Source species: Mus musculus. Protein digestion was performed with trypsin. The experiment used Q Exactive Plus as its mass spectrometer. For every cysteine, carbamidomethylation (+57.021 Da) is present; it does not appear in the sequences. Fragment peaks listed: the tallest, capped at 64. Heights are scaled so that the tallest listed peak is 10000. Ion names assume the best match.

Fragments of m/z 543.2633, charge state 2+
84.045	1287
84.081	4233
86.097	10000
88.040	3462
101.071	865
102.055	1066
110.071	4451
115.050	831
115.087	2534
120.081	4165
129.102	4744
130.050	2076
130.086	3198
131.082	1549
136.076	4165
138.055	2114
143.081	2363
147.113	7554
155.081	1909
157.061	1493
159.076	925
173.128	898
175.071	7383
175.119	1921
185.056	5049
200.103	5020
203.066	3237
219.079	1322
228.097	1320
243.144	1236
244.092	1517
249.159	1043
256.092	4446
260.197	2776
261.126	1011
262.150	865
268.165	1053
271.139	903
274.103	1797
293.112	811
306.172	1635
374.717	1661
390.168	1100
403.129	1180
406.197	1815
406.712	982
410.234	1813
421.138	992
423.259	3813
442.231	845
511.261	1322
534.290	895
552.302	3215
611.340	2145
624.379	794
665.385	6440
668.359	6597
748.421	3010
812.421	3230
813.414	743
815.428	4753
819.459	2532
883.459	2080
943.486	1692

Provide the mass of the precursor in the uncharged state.
The m/z less the proton mass (1.00728), all multiplied by 2, is 1084.512 Da.

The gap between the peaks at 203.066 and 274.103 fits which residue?
The gap equals 71.037 and corresponds to alanine (A), which has a residue mass of 71.037.

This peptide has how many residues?
Peptide length = 9 residues.

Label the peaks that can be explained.
E-18 immonium = 84.045; K-17 immonium = 84.081; L/I immonium = 86.097; a1 = 88.040; E immonium = 102.055; y1-18 = 129.102; y1-17 = 130.086; SA-28 internal = 131.082; Y immonium = 136.076; y1 = 147.113; SA internal = 159.076; a2 = 175.071; b2-18 = 185.056; b2 = 203.066; AM(ox) internal = 219.079; b3-18 = 256.092; y2 = 260.197; M(ox)L internal = 261.126; b3 = 274.103; EY internal = 293.112; y6-64^2+ = 374.717; M(ox)LE internal = 390.168; b4-18 = 403.129; LEY internal = 406.197; y6^2+ = 406.712; y7-64^2+ = 410.234; b4 = 421.138; y3 = 423.259; y7^2+ = 442.231; parent-64^2+ = 511.261; y4-18 = 534.290; y4 = 552.302; y5 = 665.385; y6-64 = 748.421; y6 = 812.421; y7-64 = 819.459; y7 = 883.459

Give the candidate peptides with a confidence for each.
DSAM(ox)LEYLK - 99%

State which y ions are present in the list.
y1, y2, y3, y4, y5, y6 and y7.

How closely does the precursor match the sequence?
Calc. m/z 543.2628, error +0.9 ppm.